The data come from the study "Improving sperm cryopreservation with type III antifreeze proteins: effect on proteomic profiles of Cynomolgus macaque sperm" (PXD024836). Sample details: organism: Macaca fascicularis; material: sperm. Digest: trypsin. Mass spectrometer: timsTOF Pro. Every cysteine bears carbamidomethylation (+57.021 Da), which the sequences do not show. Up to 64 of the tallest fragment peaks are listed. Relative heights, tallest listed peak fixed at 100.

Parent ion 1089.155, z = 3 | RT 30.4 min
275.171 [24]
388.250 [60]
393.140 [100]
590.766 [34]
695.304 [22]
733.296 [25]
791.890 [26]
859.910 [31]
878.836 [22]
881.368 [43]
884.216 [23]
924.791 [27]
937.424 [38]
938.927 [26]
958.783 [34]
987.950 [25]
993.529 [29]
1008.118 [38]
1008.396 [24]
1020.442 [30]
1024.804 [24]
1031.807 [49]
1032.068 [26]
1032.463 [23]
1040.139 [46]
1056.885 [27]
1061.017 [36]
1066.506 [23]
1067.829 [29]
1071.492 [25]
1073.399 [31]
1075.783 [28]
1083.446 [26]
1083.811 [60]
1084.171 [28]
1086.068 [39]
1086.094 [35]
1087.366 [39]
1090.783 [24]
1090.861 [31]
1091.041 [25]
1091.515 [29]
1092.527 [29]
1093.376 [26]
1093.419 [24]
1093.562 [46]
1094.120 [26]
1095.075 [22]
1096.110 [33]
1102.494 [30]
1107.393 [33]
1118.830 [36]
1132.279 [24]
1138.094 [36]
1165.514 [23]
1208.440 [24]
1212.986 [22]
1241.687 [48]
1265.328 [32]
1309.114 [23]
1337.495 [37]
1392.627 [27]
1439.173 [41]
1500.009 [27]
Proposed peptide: SSAM[Oxidation]PQNYQDSLGHEVIVNNQCSTNSLQK 0.60; else anything else 0.40
Precursor neutral mass: 3264.443 Da
Assigned peaks:
ion	m/z
y2	275.171
y3	388.250
b4	393.140
y8	937.424
b11-17	1208.440
y12	1392.627